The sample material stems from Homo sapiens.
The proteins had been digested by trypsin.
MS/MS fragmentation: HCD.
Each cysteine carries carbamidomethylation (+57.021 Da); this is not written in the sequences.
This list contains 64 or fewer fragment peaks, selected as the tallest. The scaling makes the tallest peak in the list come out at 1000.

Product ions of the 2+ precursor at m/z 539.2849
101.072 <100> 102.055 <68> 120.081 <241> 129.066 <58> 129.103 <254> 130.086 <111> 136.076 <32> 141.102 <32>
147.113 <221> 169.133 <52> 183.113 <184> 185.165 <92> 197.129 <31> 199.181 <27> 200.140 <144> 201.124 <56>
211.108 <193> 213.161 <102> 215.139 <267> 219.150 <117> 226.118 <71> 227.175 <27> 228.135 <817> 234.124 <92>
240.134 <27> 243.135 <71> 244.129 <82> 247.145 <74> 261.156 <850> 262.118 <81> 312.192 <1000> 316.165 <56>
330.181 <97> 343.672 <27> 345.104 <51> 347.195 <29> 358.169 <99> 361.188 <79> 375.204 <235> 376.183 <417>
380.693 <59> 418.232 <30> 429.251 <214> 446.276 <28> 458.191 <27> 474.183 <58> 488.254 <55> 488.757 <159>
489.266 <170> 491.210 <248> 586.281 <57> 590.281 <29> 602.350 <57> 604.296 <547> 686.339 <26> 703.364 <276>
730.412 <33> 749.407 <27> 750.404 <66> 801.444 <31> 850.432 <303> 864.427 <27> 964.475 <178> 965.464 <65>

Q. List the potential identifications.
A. INFVIDN[Deamidated]NK
Probability correct: 90%
Next best: INFVIDNN[Deamidated]K 5%
The doubt is over which residue is modified.

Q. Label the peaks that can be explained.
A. 120.08 -> imm. F, 129.10 -> y1-H2O, 130.09 -> y1-NH3, 147.11 -> y1, 185.17 -> int VI-CO, 200.14 -> a2, 211.11 -> b2-NH3, 213.16 -> int VI, 219.15 -> int FV-CO, 228.14 -> b2, 234.12 -> int NF-CO, 244.13 -> y2-NH3, 247.15 -> int FV, 261.16 -> y2, 262.12 -> int NF, 343.67 -> y6-NH3^2, 345.10 -> int DN[Deamidated]N, 361.19 -> int NFV, 375.20 -> b3, 376.18 -> y3, 458.19 -> int IDN[Deamidated]N, 474.18 -> y4-NH3, 491.21 -> y4, 586.28 -> y5-H2O, 604.30 -> y5, 686.34 -> y6-NH3, 703.36 -> y6, 850.43 -> y7, 964.48 -> y8

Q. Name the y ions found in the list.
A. y1, y2, y3, y4, y5, y6, y7 and y8.

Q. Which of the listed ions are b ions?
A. b2 and b3.